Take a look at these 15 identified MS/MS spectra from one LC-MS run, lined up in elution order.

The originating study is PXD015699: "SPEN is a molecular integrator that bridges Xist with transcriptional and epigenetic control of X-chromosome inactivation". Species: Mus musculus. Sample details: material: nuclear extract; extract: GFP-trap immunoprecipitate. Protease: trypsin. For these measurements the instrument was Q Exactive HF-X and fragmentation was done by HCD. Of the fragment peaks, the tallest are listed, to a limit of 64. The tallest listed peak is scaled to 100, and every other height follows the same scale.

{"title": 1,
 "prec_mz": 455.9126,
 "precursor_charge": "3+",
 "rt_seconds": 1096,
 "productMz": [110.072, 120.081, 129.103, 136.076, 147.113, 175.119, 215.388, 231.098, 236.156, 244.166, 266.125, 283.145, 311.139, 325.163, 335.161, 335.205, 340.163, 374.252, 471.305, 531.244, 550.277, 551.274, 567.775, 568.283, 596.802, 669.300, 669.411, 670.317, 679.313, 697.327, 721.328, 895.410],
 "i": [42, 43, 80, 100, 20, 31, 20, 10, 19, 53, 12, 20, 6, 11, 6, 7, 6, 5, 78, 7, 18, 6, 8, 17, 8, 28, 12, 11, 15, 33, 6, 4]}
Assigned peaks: 175.119 is y1 +R; 374.252 is y3 +AK; 471.305 is y4 +P; 236.156 is y4 2+; 669.411 is y6 +PT; 335.205 is y6 2+; 568.283 is b5; 697.327 is b6 +E; 325.163 is b3-H2O; 550.277 is b5-H2O; 679.313 is b6-H2O; 340.163 is b6-H2O 2+
Best hit: EGRPQEPTPAKR
Conf.: 0.90
Competing matches: -
Modified residues: none | Precursor error: -0.1 ppm | From protein: Serine/arginine repetitive matrix protein 2 (Srrm2, Q8BTI8) | Location: 2546-2557

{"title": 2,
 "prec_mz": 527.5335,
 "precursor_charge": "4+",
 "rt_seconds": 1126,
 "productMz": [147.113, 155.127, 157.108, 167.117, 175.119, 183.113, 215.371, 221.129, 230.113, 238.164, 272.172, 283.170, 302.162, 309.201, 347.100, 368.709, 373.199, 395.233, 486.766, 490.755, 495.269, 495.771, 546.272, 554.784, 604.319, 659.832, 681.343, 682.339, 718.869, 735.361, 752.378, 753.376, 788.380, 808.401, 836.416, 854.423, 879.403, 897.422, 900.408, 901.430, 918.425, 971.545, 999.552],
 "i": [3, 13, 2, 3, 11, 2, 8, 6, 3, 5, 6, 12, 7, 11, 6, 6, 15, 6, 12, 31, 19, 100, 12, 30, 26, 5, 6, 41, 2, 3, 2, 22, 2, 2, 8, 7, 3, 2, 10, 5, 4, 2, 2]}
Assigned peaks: 175.119 is y1 +R; 272.172 is y2 +P; 283.170 is y4 2+ +HR; 490.755 is y9 2+; 554.784 is y10 2+ +Q; 604.319 is y11 2+ +V; 718.869 is y13 2+ +TQ; 999.552 is b9; 157.108 is y1-H2O; 546.272 is y10-NH3 2+; 659.832 is y12-NH3 2+; 230.113 is int. GTA
Best hit: IRDKGTTQVQGGTAEHRPR
Conf.: 0.90
Competing matches: -
Modified residues: none | Precursor error: +0.3 ppm | From protein: Protein TANC1 (Tanc1, Q0VGY8) | Location: 1698-1716

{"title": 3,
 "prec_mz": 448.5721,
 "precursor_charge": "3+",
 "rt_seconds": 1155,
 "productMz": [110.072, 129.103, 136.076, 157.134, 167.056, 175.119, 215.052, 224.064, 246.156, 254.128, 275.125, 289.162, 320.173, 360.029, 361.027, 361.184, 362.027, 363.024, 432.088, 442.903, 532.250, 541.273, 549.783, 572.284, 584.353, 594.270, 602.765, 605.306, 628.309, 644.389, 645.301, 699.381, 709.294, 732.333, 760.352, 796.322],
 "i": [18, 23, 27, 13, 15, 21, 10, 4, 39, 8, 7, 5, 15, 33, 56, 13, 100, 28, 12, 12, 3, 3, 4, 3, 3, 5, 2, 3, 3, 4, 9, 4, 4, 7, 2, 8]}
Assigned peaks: 175.119 is y1 +R; 246.156 is y2 +A; 361.184 is y3 +D; 584.353 is b5; 699.381 is b6 +D; 549.783 is b10 2+; 628.309 is y6-NH3; 541.273 is b10-NH3 2+; 157.134 is a2
Best hit: ALRDKDGQVDAR
Conf.: 0.90
Competing matches: -
Modified residues: none | Precursor error: -0.6 ppm | From protein: Protein kinase C binding protein 1 (Zmynd8, Q80Y82) | Location: 319-330

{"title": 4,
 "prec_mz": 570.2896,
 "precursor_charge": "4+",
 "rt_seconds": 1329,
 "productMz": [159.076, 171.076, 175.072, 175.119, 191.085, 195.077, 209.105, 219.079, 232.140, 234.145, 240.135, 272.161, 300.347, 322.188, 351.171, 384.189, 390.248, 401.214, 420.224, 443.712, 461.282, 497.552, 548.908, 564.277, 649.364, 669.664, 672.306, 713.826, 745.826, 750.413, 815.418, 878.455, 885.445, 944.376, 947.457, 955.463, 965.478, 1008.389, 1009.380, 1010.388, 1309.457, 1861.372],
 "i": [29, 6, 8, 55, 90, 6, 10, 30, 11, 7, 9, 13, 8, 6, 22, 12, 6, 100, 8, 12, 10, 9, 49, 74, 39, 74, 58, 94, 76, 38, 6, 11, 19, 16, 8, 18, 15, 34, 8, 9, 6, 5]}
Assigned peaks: 390.248 is y3 +SRK; 461.282 is y4 +A; 649.364 is y6 +ST; 750.413 is y7 +T; 878.455 is y8 +Q; 955.463 is y18 2+; 669.664 is y19 3+ +P; 159.076 is b2 +TG; 272.161 is b3 +L
Best hit: TGLPPSRNSTSSQSQTSTASRK
Conf.: 0.90
Competing matches: -
Modified residues: none | Precursor error: -0.7 ppm | From protein: Pre-mRNA 3'-end-processing factor FIP1 (Fip1l1, Q9D824) | Location: 242-263

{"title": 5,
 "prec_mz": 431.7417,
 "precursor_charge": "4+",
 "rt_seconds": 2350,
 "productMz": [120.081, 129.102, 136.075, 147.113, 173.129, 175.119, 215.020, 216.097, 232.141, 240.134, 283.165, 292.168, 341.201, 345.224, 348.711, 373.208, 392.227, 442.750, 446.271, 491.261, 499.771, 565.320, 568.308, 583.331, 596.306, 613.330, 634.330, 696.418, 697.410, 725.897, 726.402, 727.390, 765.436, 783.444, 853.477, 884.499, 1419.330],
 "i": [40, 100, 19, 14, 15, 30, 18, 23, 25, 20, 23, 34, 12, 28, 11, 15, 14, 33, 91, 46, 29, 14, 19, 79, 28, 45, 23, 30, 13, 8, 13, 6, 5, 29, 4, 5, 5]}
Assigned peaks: 175.119 is y1 +R; 232.141 is y2 +G; 345.224 is y3 +L; 446.271 is y4 +T; 583.331 is y5 +H; 292.168 is y5 2+; 696.418 is y6 +L; 348.711 is y6 2+; 783.444 is y7 +S; 392.227 is y7 2+; 884.499 is y8 +T; 442.750 is y8 2+; 499.771 is y9 2+ +N; 613.330 is b6; 565.320 is y5-H2O; 283.165 is y5-H2O 2+; 765.436 is y7-H2O; 491.261 is y9-NH3 2+; 596.306 is b6-NH3; 216.097 is int. NT
Best hit: LKEAGNINTSLHTLGR
Conf.: 0.98
Competing matches: -
Modified residues: none | Precursor error: +0.0 ppm | From protein: Kinesin-like protein KIF20A (Kif20a, P97329) | Location: 423-438

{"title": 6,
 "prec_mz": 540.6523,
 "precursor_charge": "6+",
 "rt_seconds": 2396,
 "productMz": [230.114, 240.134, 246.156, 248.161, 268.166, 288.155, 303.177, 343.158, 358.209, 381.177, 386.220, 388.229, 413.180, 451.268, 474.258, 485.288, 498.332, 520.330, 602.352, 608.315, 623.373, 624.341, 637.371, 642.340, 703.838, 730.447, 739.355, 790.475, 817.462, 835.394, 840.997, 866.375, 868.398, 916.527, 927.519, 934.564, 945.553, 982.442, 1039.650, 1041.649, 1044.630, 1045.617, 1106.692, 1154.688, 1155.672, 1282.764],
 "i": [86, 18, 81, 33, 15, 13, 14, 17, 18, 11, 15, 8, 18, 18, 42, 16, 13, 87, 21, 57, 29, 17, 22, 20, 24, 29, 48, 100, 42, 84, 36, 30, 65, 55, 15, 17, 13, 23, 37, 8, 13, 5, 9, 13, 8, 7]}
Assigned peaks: 248.161 is y2 +TK; 474.258 is y4 +PE; 602.352 is y5 +K; 730.447 is y6 +K; 1039.650 is y9 +PLV; 520.330 is y9 2+; 1154.688 is y10 +D; 1282.764 is y11 +K; 790.475 is y14 2+ +PTV; 840.997 is y15 2+ +T; 230.114 is b2 +TQ; 358.209 is b3 +K; 637.371 is b12 2+; 288.155 is int. SVT; 451.268 is int. QKPP
Best hit: TQKPPQKPAPTVVSVTPTVKDPLVKKPETK
Conf.: 0.90
Competing matches: -
Modified residues: none | Precursor error: +0.0 ppm | From protein: Integrator complex subunit 12 (Ints12, Q9D168) | Location: 222-251

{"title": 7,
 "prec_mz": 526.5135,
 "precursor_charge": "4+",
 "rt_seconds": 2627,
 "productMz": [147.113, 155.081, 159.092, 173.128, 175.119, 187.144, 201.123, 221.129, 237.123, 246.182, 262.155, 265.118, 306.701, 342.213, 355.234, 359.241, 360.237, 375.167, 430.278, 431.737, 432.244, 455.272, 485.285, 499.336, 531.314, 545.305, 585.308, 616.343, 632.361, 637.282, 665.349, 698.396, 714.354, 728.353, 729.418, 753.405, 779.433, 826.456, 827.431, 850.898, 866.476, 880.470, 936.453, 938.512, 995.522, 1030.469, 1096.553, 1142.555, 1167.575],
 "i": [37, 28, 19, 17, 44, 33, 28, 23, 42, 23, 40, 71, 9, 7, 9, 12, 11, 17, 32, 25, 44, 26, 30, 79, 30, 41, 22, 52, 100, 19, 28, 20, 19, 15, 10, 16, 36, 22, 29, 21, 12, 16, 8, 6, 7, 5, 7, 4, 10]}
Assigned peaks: 175.119 is y1 +R; 359.241 is y3 +LA; 430.278 is y4 +A; 545.305 is y5 +D; 616.343 is y6 +A; 729.418 is y7 +L; 1030.469 is b9; 637.282 is b11 2+ +QD; 342.213 is y3-NH3; 936.453 is y17-H2O 2+
Best hit: RGEVKDSEEQDTLADALAR
Conf.: 0.90
Competing matches: -
Modified residues: none | Precursor error: +0.4 ppm | From protein: Small subunit processome component 20 homolog (Utp20, Q5XG71) | Location: 2575-2593

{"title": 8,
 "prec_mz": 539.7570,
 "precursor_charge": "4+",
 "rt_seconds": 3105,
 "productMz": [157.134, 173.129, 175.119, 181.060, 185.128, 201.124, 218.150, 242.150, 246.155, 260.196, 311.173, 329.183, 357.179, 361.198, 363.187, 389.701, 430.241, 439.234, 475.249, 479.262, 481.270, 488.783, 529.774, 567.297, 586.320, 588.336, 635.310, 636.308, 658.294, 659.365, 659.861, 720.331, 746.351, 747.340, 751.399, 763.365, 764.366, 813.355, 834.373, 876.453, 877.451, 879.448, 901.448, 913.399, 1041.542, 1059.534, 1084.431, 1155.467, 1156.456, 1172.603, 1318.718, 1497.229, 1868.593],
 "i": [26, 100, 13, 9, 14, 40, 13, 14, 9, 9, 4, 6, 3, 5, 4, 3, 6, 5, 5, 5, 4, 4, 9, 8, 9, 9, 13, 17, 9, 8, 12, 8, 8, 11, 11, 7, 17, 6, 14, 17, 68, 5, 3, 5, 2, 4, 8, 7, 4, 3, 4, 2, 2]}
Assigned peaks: 218.150 is y2 +AK; 475.249 is y4 +QE; 588.336 is y5 +L; 751.399 is y6 +Y; 185.128 is b2 +LA; 201.124 is y2-NH3; 329.183 is y3-H2O; 157.134 is a2
Best hit: LAFDDRNYSADHYLQEAK
Conf.: 0.90
Competing matches: -
Modified residues: none | Precursor error: +0.9 ppm | From protein: AF4/FMR2 family member 4 (Aff4, Q9ESC8) | Location: 903-920

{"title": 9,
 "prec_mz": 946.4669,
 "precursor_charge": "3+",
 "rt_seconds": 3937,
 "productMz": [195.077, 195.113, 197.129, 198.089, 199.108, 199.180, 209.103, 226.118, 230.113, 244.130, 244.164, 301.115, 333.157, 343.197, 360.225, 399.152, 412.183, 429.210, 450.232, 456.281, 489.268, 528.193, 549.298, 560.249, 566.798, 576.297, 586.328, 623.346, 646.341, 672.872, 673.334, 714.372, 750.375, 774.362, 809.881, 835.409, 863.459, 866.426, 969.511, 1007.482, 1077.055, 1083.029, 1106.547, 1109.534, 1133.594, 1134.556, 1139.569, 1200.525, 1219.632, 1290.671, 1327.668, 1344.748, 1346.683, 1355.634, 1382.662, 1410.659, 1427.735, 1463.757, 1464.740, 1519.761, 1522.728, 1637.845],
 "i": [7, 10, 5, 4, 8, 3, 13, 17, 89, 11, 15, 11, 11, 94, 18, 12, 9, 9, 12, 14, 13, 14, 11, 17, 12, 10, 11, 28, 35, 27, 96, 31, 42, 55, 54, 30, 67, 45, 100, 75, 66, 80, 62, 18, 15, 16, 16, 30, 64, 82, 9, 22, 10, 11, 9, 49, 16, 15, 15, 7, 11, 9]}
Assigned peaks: 360.225 is y3 +NVK; 489.268 is y4 +E; 835.409 is y7 +NTM; 1007.482 is y9 +TA; 1106.547 is y10 +V; 1219.632 is y11 +L; 1290.671 is y12 +A; 1427.735 is y13 +H; 714.372 is y13 2+; 1637.845 is y15 +PL; 1083.029 is y20 2+; 1139.569 is y21 2+ +L; 244.130 is b2 +KD; 429.210 is b4 +GQ; 560.249 is b5 +M; 673.334 is b6 +L; 1200.525 is b11; 1410.659 is b13 +PL; 774.362 is b14 2+ +H; 809.881 is b15 2+ +A; 866.426 is b16 2+ +L; 1109.534 is b21 2+; 343.197 is y3-NH3; 226.118 is b2-H2O; 412.183 is b4-NH3; 1382.662 is a13; 209.103 is int. HA; 301.115 is int. DGQ; 399.152 is int. PGED; 528.193 is int. PGEDE
Best hit: KDGQMLPGEDEPLHALVTANTMENVK
Conf.: 0.99
Competing matches: -
Modified residues: none | Precursor error: +1.9 ppm | From protein: Splicing factor 1 (Sf1, Q64213) | Location: 191-216

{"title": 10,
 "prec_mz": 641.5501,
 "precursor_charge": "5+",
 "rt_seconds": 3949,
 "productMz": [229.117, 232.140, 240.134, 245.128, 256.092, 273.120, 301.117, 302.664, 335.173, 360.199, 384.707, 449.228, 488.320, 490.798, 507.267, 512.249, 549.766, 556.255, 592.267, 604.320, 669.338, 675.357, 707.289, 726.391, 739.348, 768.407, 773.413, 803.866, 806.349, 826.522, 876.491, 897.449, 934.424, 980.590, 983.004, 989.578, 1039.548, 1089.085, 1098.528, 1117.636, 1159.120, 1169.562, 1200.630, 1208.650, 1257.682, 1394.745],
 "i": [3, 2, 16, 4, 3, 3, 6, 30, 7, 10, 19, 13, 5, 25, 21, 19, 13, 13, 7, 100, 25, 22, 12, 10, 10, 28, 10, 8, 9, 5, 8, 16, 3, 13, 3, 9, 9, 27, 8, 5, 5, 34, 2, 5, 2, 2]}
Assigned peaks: 232.140 is y2 +GR; 360.199 is y3 +Q; 507.267 is y4 +F; 604.320 is y5 +P; 302.664 is y5 2+; 675.357 is y6 +A; 1257.682 is b11; 1394.745 is b12 +H; 1039.548 is b18 2+; 1089.085 is b19 2+ +V; 726.391 is b19 3+; 1208.650 is b22 2+ +PAA; 240.134 is int. PAA
Best hit: LVNNGEKLEFLHKTPVEEVPAAIAPFQGR
Conf.: 0.90
Competing matches: -
Modified residues: none | Precursor error: +0.1 ppm | From protein: Splicing factor 3B subunit 3 (Sf3b3, Q921M3) | Location: 930-958
Probably mixed in: SSYIRVLGIQVDTDGSGR [z=3] - 592.267 is y6; 876.491 is b8; 934.424 is y9; 989.578 is b9; 1117.636 is b10

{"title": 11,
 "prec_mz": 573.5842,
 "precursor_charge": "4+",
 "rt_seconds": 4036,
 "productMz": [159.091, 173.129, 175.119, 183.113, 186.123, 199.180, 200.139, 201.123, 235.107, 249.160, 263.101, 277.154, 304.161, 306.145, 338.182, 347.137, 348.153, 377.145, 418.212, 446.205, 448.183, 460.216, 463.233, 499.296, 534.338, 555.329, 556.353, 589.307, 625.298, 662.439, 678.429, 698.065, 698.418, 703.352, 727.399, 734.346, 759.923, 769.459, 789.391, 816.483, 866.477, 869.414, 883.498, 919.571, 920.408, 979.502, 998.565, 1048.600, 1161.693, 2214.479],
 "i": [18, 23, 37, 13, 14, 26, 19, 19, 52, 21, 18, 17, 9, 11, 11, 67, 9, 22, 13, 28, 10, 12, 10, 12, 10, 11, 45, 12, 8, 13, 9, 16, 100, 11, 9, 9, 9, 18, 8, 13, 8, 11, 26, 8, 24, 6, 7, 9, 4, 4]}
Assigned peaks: 175.119 is y1 +R; 534.338 is y4 +FIV; 662.439 is y5 +K; 919.571 is y8 +SAV; 1048.600 is y9 +E; 1161.693 is y10 +L; 759.923 is y13 2+ +DKN; 816.483 is y14 2+ +I; 698.065 is y18 3+; 200.139 is b2 +AK; 183.113 is b2-NH3; 998.565 is b9-H2O
Best hit: AKPSYLIDKNLESAVKFIVR
Conf.: 0.90
Competing matches: -
Modified residues: none | Precursor error: +1.2 ppm | From protein: Nck-associated protein 1 (Nckap1, P28660) | Location: 43-62
Probably mixed in: DFNAPALLER [z=2] - 263.101 is b2; 304.161 is y2; 377.145 is b3; 448.183 is b4; 698.418 is y6; 769.459 is y7; 883.498 is y8

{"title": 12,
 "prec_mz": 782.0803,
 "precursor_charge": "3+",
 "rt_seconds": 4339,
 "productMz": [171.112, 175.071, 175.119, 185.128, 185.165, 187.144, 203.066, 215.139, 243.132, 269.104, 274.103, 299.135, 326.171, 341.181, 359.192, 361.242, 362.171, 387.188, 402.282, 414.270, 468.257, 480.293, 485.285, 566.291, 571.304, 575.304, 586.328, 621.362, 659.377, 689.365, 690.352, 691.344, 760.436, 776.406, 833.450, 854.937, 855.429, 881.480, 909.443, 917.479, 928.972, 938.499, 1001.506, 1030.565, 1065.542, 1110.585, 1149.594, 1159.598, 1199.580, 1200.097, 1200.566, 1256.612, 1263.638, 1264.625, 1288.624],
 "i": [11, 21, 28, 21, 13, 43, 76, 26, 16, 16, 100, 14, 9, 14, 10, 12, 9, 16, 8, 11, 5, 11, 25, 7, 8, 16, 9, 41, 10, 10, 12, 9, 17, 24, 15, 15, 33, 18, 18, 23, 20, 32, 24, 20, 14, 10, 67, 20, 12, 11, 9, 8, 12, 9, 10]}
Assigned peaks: 659.377 is y5; 917.479 is y7 +EE; 1030.565 is y8 +I; 1159.598 is y9 +E; 1288.624 is y10 +E; 909.443 is y15 2+; 1001.506 is y17 2+ +AI; 1065.542 is y18 2+ +K; 215.139 is b2 +TL; 414.270 is b4 +KA; 571.304 is y9-H2O 2+; 187.144 is a2; 776.406 is prec-NH3 3+
Best hit: TLKAIEEGTLEEIEEEVRQK
Conf.: 0.90
Competing matches: -
Modified residues: none | Precursor error: +0.9 ppm | From protein: SWI/SNF related, matrix associated, actin dependent regulator of chromatin, subfamily a, member 4 (Smarca4, G3UX35) | Location: 1196-1215
Probably mixed in: SDALETLGFLNHYQM(+15.99)KNPNGPYPYTLK [z=4] - 203.066 is b2; 274.103 is b3; 361.242 is y3; 387.188 is b4; 621.362 is y5; 881.480 is y7; 938.499 is y8; 1149.594 is y10; 1263.638 is y11

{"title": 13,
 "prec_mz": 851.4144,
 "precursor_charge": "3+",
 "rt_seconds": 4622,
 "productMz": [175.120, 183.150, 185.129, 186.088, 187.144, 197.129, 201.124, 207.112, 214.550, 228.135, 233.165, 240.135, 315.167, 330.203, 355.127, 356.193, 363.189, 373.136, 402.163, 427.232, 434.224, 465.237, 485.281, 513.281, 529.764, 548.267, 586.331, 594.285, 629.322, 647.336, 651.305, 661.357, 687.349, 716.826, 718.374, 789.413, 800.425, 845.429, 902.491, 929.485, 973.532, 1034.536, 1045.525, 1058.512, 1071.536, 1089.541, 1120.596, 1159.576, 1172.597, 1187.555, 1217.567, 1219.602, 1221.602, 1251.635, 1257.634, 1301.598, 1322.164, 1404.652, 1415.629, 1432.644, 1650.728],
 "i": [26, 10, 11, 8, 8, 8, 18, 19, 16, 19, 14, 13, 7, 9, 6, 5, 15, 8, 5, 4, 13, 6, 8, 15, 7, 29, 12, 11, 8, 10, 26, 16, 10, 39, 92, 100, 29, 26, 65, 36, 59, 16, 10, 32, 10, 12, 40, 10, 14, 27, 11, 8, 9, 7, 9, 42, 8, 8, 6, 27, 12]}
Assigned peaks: 363.189 is y3 +SEK; 434.224 is y4 +A; 548.267 is y5 +N; 661.357 is y6 +I; 718.374 is y7 +G; 789.413 is y8 +A; 902.491 is y9 +I; 973.532 is y10 +A; 1120.596 is y11 +F; 1251.635 is y12 +M; 513.281 is b4; 687.349 is b6 +SS; 800.425 is b7 +L; 929.485 is b8 +E; 465.237 is b8 2+; 1058.512 is b9 +E; 529.764 is b9 2+; 1187.555 is b10 +E; 594.285 is b10 2+; 1301.598 is b11 +N; 651.305 is b11 2+; 1432.644 is b12 +M; 716.826 is b12 2+; 1650.728 is b14 +FA; 1415.629 is b12-NH3; 485.281 is a4; 1404.652 is a12; 185.129 is int. AI; 186.088 is int. NA; 201.124 is int. SL; 228.135 is int. IN; 355.127 is int. EEN-H2O; 356.193 is int. AGIN; 373.136 is int. EEN; 402.163 is int. NASE
Best hit: DRIQSSLEEENMFAIAGINASEK
Conf.: 0.99
Competing matches: -
Modified residues: none | Precursor error: -0.4 ppm | From protein: Nuclear pore complex protein Nup107 (Nup107, Q8BH74) | Location: 229-251

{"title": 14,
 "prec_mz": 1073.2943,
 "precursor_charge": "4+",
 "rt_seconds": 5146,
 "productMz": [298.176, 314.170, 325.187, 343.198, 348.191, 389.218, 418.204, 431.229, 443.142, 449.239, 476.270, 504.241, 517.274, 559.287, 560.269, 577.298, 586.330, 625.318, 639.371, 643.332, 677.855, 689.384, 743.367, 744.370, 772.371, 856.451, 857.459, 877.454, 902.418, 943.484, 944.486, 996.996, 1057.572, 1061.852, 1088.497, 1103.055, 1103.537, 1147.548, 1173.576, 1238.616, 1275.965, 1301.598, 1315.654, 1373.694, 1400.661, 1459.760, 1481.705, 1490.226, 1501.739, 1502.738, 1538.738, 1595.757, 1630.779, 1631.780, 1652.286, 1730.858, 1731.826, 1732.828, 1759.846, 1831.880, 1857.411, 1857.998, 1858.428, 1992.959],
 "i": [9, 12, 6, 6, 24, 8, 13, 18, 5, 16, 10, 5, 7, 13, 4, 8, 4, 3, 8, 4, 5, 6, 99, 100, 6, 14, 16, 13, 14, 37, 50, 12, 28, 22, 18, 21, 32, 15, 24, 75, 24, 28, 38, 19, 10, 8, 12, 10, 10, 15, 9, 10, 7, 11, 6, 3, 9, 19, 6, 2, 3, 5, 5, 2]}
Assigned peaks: 689.384 is y6; 560.269 is y10 2+; 1481.705 is y25 2+; 1595.757 is y27 2+ +DI; 1652.286 is y28 2+ +L; 1857.411 is y32 2+; 1238.616 is y32 3+; 348.191 is b3 +SFL; 449.239 is b4 +T; 577.298 is b5 +Q; 1315.654 is b34 3+; 902.418 is y8-NH3; 743.367 is y13-H2O 2+; 431.229 is b4-H2O; 559.287 is b5-H2O; 856.451 is b8-H2O; 298.176 is int. PVT; 325.187 is int. QPV; 343.198 is int. LTQ; 639.371 is int. PVTLLD
Best hit: SFLTQPVTLLDIYTHWQQTSELGQKQKAEDDETLQAK
Conf.: 0.90
Competing matches: -
Modified residues: none | Precursor error: -0.3 ppm | From protein: Treacle protein (Tcof1, O08784) | Location: 38-74
Probably mixed in: LAEVTEEEWLSIPEVGDAR [z=2] - 314.170 is b3; 418.204 is y4; 517.274 is y5; 643.332 is b6; 772.371 is b7; 943.484 is y9

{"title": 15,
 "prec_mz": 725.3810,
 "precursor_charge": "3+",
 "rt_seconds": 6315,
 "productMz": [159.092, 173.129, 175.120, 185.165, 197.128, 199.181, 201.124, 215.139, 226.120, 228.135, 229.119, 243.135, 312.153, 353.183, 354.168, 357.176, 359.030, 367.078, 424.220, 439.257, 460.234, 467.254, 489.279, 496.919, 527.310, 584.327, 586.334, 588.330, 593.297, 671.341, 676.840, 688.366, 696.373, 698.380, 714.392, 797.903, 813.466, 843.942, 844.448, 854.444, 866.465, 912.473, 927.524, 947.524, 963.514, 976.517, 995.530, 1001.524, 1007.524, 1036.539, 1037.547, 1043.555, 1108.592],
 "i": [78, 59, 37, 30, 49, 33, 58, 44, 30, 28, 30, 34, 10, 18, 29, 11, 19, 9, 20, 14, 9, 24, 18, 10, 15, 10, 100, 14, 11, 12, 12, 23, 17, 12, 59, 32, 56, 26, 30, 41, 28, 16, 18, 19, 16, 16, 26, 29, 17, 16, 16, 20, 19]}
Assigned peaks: 175.120 is y1 +R; 866.465 is y7; 995.530 is y8 +E; 1108.592 is y9 +L; 676.840 is y11 2+ +ED; 797.903 is y13 2+ +EL; 854.444 is y14 2+ +L; 688.366 is y17 3+ +IEI; 354.168 is b3 +(-17.03)-QIE; 467.254 is b4 +I; 197.128 is a2; 439.257 is a4
Best hit: (-17.03)-QIEILELEDLEKEYSLAR
Conf.: 0.90
Competing matches: -
Modified residues: cyclisation to pyroglutamate on the N-terminus | Precursor error: +2.6 ppm | From protein: Nuclear pore complex protein Nup160 (Nup160, Q9Z0W3) | Location: 1140-1157